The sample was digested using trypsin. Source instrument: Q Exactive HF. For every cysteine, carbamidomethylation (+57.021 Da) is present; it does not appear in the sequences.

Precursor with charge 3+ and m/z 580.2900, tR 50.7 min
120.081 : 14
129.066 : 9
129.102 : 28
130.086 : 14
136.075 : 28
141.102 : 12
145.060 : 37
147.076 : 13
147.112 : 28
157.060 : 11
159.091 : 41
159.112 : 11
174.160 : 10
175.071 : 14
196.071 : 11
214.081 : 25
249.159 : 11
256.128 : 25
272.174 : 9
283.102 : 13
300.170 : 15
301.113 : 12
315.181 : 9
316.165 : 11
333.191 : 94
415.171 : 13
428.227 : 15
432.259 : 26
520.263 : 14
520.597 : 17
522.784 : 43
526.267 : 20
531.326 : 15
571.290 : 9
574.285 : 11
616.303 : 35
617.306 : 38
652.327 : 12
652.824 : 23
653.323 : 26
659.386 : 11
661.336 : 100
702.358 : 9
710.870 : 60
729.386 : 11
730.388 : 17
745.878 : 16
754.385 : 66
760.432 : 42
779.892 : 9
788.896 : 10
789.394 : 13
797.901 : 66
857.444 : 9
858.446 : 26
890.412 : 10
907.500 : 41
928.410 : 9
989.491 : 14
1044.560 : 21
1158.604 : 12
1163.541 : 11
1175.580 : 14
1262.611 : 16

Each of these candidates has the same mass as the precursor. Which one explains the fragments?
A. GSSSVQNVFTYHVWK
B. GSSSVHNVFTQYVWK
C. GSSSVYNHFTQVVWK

It's C: GSSSVYNHFTQVVWK.

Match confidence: very strong, 99%
Interpreted peaks: 120.081 (imm F), 129.102 (y1-H2O+), 130.086 (y1-NH3+), 136.075 (imm Y), 145.060 (b2+), 147.076 (int. SS-CO), 147.112 (y1+), 157.060 (int. SS-H2O), 159.091 (imm W), 175.071 (int. SS), 214.081 (b3-H2O+), 301.113 (b4-H2O+), 315.181 (y2-H2O+), 316.165 (y2-NH3+), 333.191 (y2+), 415.171 (int. YNH), 432.259 (y3+), 522.784 (y8++), 531.326 (y4+), 571.290 (y9-NH3++), 574.285 (precursor-H2O+++), 652.327 (y10-H2O++), 652.824 (y10-NH3++), 653.323 (y10-NH3++ 13C), 659.386 (y5+), 661.336 (y10++), 702.358 (y11-NH3++), 710.870 (y11++), 745.878 (y12-NH3++), 754.385 (y12++), 760.432 (y6+), 788.896 (y13-H2O++), 789.394 (y13-NH3++), 797.901 (y13++), 907.500 (y7+), 1044.560 (y8+), 1158.604 (y9+)